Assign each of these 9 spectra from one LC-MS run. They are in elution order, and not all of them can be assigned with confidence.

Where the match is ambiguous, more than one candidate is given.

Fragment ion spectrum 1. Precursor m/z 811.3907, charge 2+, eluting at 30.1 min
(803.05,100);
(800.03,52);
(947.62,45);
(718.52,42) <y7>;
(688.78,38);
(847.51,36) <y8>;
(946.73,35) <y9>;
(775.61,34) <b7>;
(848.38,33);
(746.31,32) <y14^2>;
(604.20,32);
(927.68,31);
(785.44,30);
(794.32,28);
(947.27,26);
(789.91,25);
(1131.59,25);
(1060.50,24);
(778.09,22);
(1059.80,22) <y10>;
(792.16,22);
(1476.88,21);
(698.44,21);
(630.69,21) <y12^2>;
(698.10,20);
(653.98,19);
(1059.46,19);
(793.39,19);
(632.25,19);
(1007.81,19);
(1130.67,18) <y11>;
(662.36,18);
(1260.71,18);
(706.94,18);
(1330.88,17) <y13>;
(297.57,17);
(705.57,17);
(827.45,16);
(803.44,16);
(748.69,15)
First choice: MC[+57.0215]AEAIVEGSQNGKK
P(correct): 99%
Bonds covered: 8 of 14
From protein: Geranylgeranyl diphosphate reductase, chloroplastic (CHLP, Q9CA67)
Order not fixed by the main ion series: G9-K15

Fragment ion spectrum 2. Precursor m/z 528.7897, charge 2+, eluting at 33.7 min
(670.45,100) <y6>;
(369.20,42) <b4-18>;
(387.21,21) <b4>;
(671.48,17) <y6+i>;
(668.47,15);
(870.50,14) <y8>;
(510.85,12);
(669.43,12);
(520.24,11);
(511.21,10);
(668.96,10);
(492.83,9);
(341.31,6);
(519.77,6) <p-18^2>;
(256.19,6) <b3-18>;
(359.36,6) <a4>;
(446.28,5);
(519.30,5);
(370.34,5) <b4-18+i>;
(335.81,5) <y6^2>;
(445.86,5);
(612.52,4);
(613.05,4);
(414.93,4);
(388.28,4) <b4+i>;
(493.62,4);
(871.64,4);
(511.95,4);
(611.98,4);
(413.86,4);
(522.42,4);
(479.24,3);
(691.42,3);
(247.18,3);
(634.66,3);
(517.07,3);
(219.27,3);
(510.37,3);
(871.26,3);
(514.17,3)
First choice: SVSIPETPAR
P(correct): 90%
Bonds covered: 2 of 9
Order not fixed by the main ion series: S1-V2, S3-I4, P5-R10

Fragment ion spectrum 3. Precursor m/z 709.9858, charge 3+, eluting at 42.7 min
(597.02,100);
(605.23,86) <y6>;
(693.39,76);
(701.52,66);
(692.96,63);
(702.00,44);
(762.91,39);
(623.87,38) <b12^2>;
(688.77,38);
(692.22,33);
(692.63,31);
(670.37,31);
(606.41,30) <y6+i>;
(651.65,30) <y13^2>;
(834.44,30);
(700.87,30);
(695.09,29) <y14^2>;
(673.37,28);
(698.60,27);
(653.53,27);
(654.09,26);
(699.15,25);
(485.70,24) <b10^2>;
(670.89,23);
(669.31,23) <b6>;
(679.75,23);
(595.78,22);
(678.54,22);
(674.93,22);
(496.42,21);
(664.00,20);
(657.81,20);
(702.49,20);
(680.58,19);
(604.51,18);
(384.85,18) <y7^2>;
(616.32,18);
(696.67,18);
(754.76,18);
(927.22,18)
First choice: IYYGTAASAANYGGYGGNSDR
P(correct): 90%
Bonds covered: 7 of 20
Order not fixed by the main ion series: I1-A6, N11-Y12, G16-R21

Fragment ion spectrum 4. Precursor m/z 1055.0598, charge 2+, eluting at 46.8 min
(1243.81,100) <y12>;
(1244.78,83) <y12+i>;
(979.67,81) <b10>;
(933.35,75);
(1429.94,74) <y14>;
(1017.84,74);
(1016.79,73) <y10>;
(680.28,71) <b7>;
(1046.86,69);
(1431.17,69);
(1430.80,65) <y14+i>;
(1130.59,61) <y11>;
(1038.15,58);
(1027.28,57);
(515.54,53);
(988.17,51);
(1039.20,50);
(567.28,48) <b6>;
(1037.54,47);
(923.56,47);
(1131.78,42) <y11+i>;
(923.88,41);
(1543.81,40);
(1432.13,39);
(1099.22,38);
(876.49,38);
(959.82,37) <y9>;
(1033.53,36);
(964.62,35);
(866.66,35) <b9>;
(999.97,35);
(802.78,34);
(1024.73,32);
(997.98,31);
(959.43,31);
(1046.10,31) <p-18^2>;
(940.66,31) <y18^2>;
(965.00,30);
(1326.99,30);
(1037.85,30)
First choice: ASAEHALSVLNGTQLGGQSIR
P(correct): 90%
Bonds covered: 7 of 20
Order not fixed by the main ion series: A1-A3, E4-A6, S8-V9, T13-R21

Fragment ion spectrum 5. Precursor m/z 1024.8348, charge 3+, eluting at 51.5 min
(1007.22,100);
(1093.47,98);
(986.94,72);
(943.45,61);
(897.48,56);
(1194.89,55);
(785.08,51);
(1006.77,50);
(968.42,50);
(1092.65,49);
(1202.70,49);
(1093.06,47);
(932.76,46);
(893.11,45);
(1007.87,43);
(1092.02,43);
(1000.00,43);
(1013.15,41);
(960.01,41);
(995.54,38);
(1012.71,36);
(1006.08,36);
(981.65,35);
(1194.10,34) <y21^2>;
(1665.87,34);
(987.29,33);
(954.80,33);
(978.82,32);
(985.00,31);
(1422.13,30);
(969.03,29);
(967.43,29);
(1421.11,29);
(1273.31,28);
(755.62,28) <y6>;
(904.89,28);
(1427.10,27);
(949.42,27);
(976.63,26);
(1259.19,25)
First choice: QEVSNQPAGQQQQLQQPDQNAYLNAFK
P(correct): 60%

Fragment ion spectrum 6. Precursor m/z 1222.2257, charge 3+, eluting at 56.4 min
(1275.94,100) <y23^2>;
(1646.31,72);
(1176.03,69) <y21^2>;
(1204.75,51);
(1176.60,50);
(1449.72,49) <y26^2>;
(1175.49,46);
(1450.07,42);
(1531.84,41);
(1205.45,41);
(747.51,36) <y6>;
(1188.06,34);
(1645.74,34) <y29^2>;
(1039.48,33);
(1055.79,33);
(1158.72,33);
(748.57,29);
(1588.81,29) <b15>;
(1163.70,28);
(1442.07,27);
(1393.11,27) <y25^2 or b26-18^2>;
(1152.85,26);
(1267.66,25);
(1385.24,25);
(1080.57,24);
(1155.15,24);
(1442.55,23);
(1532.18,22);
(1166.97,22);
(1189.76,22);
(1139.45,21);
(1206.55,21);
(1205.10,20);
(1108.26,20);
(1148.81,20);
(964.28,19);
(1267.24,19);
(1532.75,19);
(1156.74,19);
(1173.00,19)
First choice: SSSIDNYNSFSISSVSENREETPNGTDPFLKEN
P(correct): 90%
Bonds covered: 6 of 32
Order not fixed by the main ion series: S1-I4, D5-Y7, N8-F10, S11-I12, S13-V15, S16-D27, P28-N33

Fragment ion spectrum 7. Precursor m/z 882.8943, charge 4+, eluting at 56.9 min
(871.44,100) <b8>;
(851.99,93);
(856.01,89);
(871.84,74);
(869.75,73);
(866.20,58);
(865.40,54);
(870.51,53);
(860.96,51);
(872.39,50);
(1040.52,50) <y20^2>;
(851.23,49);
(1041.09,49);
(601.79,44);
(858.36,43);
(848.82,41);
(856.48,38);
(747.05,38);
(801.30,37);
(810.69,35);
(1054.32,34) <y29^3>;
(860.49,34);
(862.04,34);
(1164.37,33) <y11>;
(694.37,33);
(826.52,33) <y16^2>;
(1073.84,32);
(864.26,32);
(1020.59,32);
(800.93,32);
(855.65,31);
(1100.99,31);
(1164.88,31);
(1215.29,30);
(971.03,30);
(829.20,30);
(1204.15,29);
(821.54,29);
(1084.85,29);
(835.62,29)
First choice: TPLGVFQQVMTC[+57.0215]SPC[+57.0215]NGTGEISKPC[+57.0215]GAC[+57.0215]SGDGR
P(correct): 60%

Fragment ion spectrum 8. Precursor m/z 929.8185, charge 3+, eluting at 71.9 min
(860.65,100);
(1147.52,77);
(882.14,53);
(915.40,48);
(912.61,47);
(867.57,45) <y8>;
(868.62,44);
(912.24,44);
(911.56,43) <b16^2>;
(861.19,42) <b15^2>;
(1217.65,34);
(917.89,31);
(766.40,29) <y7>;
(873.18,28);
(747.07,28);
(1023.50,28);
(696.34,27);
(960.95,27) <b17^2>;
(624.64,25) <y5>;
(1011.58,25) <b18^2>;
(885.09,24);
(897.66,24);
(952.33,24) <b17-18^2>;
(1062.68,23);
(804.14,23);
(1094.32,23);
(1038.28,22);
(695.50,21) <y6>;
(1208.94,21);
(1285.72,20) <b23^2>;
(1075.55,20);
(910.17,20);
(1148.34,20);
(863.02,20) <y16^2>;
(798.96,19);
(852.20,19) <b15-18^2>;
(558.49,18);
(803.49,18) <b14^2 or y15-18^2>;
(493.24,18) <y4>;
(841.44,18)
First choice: IRLQSNSYTTNTLLDTVTAAMFQAK
P(correct): 99%
Bonds covered: 9 of 24
Order not fixed by the main ion series: I1-T9, T10-D15, F22-Q23, A24-K25

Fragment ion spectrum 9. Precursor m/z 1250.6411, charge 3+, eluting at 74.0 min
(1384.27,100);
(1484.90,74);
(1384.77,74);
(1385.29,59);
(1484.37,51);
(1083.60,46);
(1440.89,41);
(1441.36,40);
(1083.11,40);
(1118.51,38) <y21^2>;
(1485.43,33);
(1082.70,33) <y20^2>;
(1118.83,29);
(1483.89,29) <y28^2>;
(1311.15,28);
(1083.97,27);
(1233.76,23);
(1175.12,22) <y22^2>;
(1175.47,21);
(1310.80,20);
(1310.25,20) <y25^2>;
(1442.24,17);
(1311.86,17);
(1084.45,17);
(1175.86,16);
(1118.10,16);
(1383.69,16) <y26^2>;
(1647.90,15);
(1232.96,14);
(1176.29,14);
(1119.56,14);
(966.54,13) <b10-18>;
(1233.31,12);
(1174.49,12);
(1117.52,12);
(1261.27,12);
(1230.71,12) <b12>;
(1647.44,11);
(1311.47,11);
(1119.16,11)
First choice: ASENGPDLSIFVGDLAPDVSDAVLLETFAGRYPSVK
P(correct): 60%

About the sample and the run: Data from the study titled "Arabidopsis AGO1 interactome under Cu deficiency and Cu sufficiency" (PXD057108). Biological source: Arabidopsis thaliana. The study searches for proteins interacting with ARGONAUTE 1 (AGO1) in Arabidopsis seedlings grown under copper deficiency or copper sufficiency. Twin-Strep-tagged AGO1 complexes from independent transgenic lines were affinity purified and identified by tandem MS, with a TST-GFP line as a control for nonspecific binding. Seedlings grown 12 days on Cu-sufficient or Cu-deficient plates; TST-AGO1 complexes purified on Strep-Tactin XT; short SDS-PAGE, in-gel trypsin digestion, C18 desalting; nanoLC C18 60 min gradient, Orbitrap Fusion positive DDA Top50 with CID ion-trap MS/MS. The sample: strain: Col-0; material: seedlings; time: 12 days growth; extract: Strep-Tactin affinity purification of TST-AGO1 complexes. The proteins were cleaved with trypsin. The fragmentation method was CID, and the measurements were made on Orbitrap Fusion. MS2 resolution: low (0.5 m/z tolerance).